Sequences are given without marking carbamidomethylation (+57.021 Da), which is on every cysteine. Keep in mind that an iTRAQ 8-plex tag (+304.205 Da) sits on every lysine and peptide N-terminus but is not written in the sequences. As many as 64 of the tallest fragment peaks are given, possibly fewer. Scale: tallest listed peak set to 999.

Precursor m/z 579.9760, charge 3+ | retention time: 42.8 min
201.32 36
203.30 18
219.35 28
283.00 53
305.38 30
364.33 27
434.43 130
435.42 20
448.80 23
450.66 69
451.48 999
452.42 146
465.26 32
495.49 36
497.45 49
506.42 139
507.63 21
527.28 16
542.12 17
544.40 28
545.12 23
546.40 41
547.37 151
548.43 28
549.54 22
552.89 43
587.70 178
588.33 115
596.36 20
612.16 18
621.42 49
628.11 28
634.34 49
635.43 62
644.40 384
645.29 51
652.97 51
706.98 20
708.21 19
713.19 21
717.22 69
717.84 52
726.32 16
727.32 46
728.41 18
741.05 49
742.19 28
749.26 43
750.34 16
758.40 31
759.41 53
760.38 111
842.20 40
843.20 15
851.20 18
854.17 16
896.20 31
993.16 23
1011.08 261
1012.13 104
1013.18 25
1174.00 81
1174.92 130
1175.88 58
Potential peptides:
1. ELSDM[+15.9949]DYLK [high]
Modifications: oxidation on M5 | Precursor mass error: -3.1 ppm | Intensity explained: 53% | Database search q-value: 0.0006
Annotation: 451.48 is y1, 364.33 is y3²⁺, 495.49 is y5²⁺, 552.89 is y6²⁺, 652.97 is y8²⁺, 434.43 is b1, 547.37 is b2, 634.34 is b3, 448.80 is b5²⁺, 506.42 is b6²⁺, 644.40 is b8²⁺, 635.43 is b8-H2O²⁺, 587.70 is b7²⁺ or y7-H2O²⁺, 435.42 is b1 isotope, 452.42 is y1 isotope, 548.43 is b2 isotope

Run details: The sample material stems from Rattus rattus. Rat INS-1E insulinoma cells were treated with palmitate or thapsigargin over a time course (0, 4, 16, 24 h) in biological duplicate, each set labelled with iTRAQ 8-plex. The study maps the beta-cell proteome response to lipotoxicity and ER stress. Sample details: material: INS-1E insulinoma cells; strain: INS-1E. The protease used was trypsin. Spectra were recorded on LTQ Orbitrap Velos using CID fragmentation. The fragment scans are low resolution (about ±0.5 m/z).